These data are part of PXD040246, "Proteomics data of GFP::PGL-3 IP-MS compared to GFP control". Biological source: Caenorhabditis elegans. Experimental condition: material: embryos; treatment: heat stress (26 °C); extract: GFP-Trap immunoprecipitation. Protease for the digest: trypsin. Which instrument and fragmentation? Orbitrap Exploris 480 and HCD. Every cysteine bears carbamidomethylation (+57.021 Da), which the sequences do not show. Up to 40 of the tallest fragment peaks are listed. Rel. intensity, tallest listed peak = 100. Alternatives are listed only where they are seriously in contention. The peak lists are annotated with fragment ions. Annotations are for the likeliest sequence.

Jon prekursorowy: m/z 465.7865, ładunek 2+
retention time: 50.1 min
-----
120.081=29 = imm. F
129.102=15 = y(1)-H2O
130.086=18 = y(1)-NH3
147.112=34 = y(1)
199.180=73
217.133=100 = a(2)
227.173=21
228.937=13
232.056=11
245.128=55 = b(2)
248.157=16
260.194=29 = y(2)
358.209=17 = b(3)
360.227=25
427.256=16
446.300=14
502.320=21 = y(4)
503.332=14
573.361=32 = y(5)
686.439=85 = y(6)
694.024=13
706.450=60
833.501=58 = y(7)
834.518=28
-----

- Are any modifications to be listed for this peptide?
  No, none.

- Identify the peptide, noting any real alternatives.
  PFLALELK
Conf.: 99%